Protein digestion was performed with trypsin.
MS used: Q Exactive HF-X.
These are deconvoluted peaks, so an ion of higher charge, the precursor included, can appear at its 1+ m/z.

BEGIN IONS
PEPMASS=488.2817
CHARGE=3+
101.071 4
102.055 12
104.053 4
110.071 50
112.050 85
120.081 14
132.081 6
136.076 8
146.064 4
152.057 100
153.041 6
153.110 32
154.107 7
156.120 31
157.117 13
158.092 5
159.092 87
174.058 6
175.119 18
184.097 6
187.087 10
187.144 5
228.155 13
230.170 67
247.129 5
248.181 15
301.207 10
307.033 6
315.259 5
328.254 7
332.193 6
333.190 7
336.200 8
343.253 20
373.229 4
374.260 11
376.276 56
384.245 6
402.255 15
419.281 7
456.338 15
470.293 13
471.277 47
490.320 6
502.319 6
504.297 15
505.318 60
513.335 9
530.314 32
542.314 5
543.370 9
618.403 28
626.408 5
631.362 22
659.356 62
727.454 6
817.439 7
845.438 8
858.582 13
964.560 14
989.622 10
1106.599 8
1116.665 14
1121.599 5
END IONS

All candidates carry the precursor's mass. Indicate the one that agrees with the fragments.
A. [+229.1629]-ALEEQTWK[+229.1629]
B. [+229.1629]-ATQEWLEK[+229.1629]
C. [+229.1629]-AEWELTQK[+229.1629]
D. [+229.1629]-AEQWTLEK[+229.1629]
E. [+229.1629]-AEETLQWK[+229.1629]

Chosen: B ([+229.1629]-ATQEWLEK[+229.1629]).

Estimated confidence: near certain, 99%
Ions assigned:
| m/z | ion |
|---|---|
| 159.092 | Imm-W |
| 230.170 | whole tag |
| 659.356 | b4 |
| 505.318 | y2 |
| 376.276 | y1 |
| 530.314 | b3 |
| 618.403 | y3 |
| 631.362 | a4 |
| 402.255 | b2 |
| 102.055 | Imm-E |
| 374.260 | a2 |
| 301.207 | b1 |
| 845.438 | b5 |
| 817.439 | a5 |
| 384.245 | b2-18 |
| 502.319 | a3 |
| 101.071 | Imm-Q |